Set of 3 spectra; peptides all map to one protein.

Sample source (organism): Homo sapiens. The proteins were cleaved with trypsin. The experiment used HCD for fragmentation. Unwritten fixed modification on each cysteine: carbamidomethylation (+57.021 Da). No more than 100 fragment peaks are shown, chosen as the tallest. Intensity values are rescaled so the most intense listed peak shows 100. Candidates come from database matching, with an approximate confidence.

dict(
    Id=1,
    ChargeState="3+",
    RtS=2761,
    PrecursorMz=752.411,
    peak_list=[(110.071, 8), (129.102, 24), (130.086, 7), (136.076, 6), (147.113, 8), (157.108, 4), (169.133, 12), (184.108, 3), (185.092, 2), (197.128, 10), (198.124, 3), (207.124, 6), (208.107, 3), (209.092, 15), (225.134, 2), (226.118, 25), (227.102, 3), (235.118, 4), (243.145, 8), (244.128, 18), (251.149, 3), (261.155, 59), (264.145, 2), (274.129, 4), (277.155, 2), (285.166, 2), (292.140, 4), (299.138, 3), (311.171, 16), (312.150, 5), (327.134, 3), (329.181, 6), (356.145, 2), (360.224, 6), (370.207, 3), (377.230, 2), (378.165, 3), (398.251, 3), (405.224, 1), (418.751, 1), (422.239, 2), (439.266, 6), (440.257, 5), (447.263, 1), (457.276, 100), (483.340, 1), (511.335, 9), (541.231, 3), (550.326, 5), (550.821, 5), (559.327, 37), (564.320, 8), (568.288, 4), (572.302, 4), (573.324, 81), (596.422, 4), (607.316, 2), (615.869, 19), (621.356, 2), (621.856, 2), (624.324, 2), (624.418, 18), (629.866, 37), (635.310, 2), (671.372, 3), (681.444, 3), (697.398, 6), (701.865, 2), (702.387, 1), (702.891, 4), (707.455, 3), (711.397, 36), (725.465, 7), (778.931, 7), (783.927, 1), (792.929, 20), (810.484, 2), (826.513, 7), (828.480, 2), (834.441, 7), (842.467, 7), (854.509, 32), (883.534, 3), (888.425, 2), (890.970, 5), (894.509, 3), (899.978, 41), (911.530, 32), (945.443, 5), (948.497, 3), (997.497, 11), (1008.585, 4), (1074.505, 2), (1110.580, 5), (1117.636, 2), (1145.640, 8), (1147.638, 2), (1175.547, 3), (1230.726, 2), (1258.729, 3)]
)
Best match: RQLLLTEGPHLYYVDPVNK
Estimated probability: 0.99
Fragment ions:
m/z 110.071: imm. H
m/z 129.102: y1-H2O
m/z 130.086: y1-NH3
m/z 136.076: imm. Y
m/z 147.113: y1
m/z 169.133: internal PV-CO
m/z 197.128: internal PV
m/z 207.124: internal PH-CO
m/z 235.118: internal PH
m/z 243.145: y2-H2O
m/z 244.128: y2-NH3
m/z 251.149: internal HL
m/z 261.155: y2
m/z 277.155: internal LY
m/z 285.166: b2
m/z 292.140: internal GPH
m/z 299.138: internal YY-CO
m/z 311.171: internal PVN
m/z 327.134: internal YY
m/z 360.224: y3
m/z 378.165: internal YVD
m/z 398.251: b3
m/z 405.224: internal GPHL
m/z 418.751: b7-H2O^2+
m/z 439.266: y4-H2O
m/z 447.263: b8-H2O^2+
m/z 457.276: y4
m/z 483.340: a4
m/z 511.335: b4
m/z 541.231: internal YYVD
m/z 564.320: b10-H2O^2+
m/z 572.302: y5
m/z 573.324: b10^2+
m/z 596.422: a5
m/z 621.356: b11-NH3^2+
m/z 621.856: b11-NH3^2+ M+1
m/z 624.324: y10^2+
m/z 624.418: b5
m/z 629.866: b11^2+
m/z 671.372: y6
m/z 702.387: b12-H2O^2+
m/z 702.891: b12-NH3^2+
m/z 707.455: b6-H2O
m/z 711.397: b12^2+
m/z 725.465: b6
m/z 783.927: b13-H2O^2+
m/z 792.929: b13^2+
m/z 826.513: a7
m/z 834.441: y7
m/z 842.467: b14^2+
m/z 854.509: b7
m/z 883.534: a8
m/z 890.970: b15-H2O^2+
m/z 894.509: b8-NH3
m/z 899.978: b15^2+
m/z 911.530: b8
m/z 948.497: b16^2+
m/z 997.497: y8
m/z 1008.585: b9
m/z 1110.580: y9
m/z 1145.640: b10
m/z 1230.726: a11
m/z 1258.729: b11

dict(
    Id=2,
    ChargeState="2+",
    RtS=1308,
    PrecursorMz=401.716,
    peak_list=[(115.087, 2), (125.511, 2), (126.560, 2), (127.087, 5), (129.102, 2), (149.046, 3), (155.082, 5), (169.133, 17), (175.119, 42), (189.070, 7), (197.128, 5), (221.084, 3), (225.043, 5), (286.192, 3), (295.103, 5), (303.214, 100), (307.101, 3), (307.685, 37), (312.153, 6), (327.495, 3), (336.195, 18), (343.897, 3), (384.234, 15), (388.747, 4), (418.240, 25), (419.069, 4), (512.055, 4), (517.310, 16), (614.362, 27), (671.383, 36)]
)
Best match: MGPVDKR
Estimated probability: 0.99
Fragment ions:
m/z 127.087: internal GP-CO
m/z 155.082: internal GP
m/z 169.133: internal PV-CO
m/z 175.119: y1
m/z 189.070: b2
m/z 197.128: internal PV
m/z 303.214: y2
m/z 307.685: y5^2+
m/z 312.153: internal PVD
m/z 336.195: y6^2+
m/z 418.240: y3
m/z 517.310: y4
m/z 614.362: y5
m/z 671.383: y6

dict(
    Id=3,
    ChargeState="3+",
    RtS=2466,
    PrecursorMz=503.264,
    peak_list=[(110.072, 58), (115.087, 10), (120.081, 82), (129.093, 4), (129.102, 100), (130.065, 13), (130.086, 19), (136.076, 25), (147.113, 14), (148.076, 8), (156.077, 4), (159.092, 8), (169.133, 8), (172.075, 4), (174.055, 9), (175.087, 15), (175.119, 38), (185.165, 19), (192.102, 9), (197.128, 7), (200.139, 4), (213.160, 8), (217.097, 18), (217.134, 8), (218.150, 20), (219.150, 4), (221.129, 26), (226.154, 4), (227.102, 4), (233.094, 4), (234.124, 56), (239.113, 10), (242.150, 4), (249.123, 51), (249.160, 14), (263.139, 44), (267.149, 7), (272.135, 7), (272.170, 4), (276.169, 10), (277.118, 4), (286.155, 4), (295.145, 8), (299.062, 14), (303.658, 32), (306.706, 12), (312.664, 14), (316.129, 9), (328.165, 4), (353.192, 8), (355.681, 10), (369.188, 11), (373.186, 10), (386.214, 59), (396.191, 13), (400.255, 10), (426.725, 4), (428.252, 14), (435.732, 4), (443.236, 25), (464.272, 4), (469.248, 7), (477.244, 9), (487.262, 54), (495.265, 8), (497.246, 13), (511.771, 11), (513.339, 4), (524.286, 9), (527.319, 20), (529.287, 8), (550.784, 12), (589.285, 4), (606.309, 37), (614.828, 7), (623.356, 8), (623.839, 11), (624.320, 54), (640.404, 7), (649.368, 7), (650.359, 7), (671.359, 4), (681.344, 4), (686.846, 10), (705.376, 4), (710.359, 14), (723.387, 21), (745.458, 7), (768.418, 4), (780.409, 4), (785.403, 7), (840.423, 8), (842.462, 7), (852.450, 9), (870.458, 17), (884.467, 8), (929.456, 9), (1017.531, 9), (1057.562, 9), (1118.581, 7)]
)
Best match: NFKTFFVHTPNR
Estimated probability: 0.99
Fragment ions:
m/z 110.072: imm. H
m/z 120.081: imm. F
m/z 175.119: y1
m/z 221.129: internal TF-CO
m/z 234.124: a2
m/z 239.113: internal HT
m/z 249.123: internal TF
m/z 267.149: internal FF-CO
m/z 272.135: y2-NH3
m/z 276.169: internal FK
m/z 295.145: internal FF
m/z 303.658: y5-H2O^2+
m/z 312.664: y5^2+
m/z 353.192: y6-H2O^2+
m/z 369.188: y3-NH3
m/z 373.186: b3-NH3
m/z 386.214: y3
m/z 396.191: internal TFF
m/z 426.725: y7-H2O^2+
m/z 435.732: y7^2+
m/z 469.248: y4-H2O
m/z 487.262: y4
m/z 524.286: internal FKTF
m/z 550.784: y9-H2O^2+
m/z 606.309: y5-H2O
m/z 614.828: y10-H2O^2+
m/z 623.839: y10^2+
m/z 624.320: y5
m/z 705.376: y6-H2O
m/z 723.387: y6
m/z 785.403: b6
m/z 852.450: y7-H2O
m/z 870.458: y7
m/z 884.467: b7
m/z 1017.531: y8
m/z 1118.581: y9

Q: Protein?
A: 3-phosphoinositide-dependent protein kinase 1 (PDPK1, O15530).

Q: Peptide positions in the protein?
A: MGPVDKR (460-466), RQLLLTEGPHLYYVDPVNK (474-492), NFKTFFVHTPNR (510-521).

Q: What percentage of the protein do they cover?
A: Sequence coverage: 38/556 residues, 7%.